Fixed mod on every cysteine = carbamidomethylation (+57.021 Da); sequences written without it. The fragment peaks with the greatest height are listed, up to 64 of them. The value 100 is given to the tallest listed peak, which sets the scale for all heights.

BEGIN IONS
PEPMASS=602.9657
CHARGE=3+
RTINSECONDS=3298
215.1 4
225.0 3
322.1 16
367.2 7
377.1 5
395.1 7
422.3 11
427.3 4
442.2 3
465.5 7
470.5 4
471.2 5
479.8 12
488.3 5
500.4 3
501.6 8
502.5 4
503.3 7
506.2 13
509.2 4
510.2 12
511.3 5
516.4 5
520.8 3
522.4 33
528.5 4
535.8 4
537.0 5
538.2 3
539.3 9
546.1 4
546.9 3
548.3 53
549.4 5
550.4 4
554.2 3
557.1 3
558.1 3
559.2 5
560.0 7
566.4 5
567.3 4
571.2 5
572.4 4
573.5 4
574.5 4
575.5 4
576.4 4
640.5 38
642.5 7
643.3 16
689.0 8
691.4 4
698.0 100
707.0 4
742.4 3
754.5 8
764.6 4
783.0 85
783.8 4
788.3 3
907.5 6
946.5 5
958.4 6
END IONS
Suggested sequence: ELGLDAIHDTVHEMAR, very strong
Modifications: none; Molecular formula: C76H123N23O26S; Calculated mass: 1805.8730 Da; Error: +1.2 ppm; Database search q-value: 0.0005; Neutral mass: 1805.875 Da
Fragment annotation: 377.1 (y3); 506.2 (y4); 643.3 (y5); 322.1 (y5^2); 742.4 (y6); 422.3 (y7^2); 958.4 (y8); 479.8 (y8^2); 548.3 (y9^2); 640.5 (y11^2); 698.0 (y12^2); 754.5 (y13^2); 783.0 (y14^2); 522.4 (y14^3); 689.0 (y12-H2O^2); 510.2 (b5-H2O); 215.1 (a2); 511.3 (b5-H2O M+1)

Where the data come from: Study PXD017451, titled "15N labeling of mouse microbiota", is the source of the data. Sample conditions: organism: Mus musculus gut microbiota; material: stool; treatment: 15N-labelled diet; mixture: labelled sample plus unlabelled day 0 reference. Proteins were digested with trypsin. Instrument: LTQ Orbitrap Elite (fragmentation by CID). Low-resolution MS/MS; allow 0.5 m/z on fragment masses.